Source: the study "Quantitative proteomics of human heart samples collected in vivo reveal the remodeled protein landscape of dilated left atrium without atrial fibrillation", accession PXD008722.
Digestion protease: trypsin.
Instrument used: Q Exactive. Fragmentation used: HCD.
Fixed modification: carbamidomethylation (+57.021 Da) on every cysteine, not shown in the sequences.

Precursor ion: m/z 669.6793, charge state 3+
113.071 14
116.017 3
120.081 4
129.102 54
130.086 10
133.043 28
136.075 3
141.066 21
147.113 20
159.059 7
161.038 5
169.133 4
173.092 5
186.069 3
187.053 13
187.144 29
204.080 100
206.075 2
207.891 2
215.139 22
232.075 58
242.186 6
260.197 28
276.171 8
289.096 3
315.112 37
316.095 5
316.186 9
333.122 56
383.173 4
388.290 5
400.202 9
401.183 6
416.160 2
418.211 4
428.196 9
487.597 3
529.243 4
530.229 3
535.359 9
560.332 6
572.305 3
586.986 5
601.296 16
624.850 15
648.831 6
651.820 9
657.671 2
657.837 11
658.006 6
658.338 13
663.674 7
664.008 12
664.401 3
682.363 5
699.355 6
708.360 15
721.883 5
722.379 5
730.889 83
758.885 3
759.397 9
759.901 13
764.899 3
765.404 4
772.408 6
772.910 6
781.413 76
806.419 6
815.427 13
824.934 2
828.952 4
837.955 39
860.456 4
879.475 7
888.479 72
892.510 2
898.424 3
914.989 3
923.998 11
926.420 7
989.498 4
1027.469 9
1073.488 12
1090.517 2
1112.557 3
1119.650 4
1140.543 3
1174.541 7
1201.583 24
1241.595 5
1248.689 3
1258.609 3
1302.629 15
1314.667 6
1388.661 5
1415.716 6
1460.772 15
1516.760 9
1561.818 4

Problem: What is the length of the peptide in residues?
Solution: Its length is 17 residues.

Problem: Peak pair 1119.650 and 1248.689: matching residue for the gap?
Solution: Spacing 129.039 -> glutamate (E), residue mass 129.043.

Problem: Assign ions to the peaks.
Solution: Imm-F = 120.081; y1-H2O = 129.102; y1-NH3 = 130.086; a1 = 133.043; y1 = 147.113; internal AT = 173.092; internal TI-CO = 187.144; a2 = 204.080; internal TI = 215.139; b2 = 232.075; y2-H2O = 242.186; y2 = 260.197; internal FK = 276.171; b3-H2O = 315.112; internal TIT = 316.186; b3 = 333.122; y3 = 388.290; b4-H2O = 428.196; b5-H2O = 529.243; y4 = 535.359; y9^2+ = 560.332; y10^2+ = 624.850; prec-H2O^3+ = 663.674; prec-NH3^3+ = 664.008; y5 = 664.401; y11^2+ = 682.363; y12-H2O^2+ = 721.883; y12-NH3^2+ = 722.379; y12^2+ = 730.889; y13-H2O^2+ = 772.408; y13-H2O^2+ M+1 = 772.910; y13^2+ = 781.413; y14-H2O^2+ = 828.952; y14^2+ = 837.955; y15-H2O^2+ = 879.475; y15^2+ = 888.479; y7 = 892.510; y16-H2O^2+ = 914.989; y16^2+ = 923.998; y9 = 1119.650; y10 = 1248.689; y12 = 1460.772; y13 = 1561.818

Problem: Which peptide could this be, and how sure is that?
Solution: CATITPDEARVEEFKLK, probability 99%

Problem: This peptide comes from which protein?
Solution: Isocitrate dehydrogenase [NADP], mitochondrial (IDH2, P48735), residues 113 to 129.

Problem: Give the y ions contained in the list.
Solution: y1, y2, y3, y4, y5, y7, y9, y10, y11, y12, y13, y14, y15 and y16.